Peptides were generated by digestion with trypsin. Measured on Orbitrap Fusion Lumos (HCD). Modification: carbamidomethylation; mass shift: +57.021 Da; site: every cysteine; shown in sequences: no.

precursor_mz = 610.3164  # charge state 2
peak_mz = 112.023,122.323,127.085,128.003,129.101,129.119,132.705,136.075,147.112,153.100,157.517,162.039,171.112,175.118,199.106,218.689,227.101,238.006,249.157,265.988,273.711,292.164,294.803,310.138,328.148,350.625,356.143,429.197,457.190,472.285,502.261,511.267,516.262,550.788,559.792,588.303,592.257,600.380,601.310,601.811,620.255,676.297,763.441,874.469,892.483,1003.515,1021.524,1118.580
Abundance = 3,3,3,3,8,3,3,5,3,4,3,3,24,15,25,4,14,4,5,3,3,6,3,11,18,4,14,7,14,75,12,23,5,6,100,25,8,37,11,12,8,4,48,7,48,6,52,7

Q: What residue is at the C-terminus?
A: Arginine, R.

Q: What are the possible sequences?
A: TPEEYKPTVR - 0.99

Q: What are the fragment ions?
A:
| m/z | ion |
|---|---|
| 136.075 | immonium Y |
| 171.112 | a2 |
| 175.118 | y1 |
| 199.106 | b2 |
| 227.101 | internal PE |
| 292.164 | internal YK |
| 310.138 | b3-H2O |
| 328.148 | b3 |
| 356.143 | internal PEE |
| 429.197 | a4 |
| 457.190 | b4 |
| 472.285 | y4 |
| 502.261 | y8-H2O++ |
| 511.267 | y8++ |
| 550.788 | y9-H2O++ |
| 559.792 | y9++ |
| 592.257 | a5 |
| 600.380 | y5 |
| 601.310 | prec-H2O++ |
| 601.811 | prec-H2O++ isotope |
| 620.255 | b5 |
| 763.441 | y6 |
| 874.469 | y7-H2O |
| 892.483 | y7 |
| 1003.515 | y8-H2O |
| 1021.524 | y8 |
| 1118.580 | y9 |

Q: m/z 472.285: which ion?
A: The peak at m/z 472.285 belongs to y4, i.e. the last 4 residues (PTVR), charge 1+.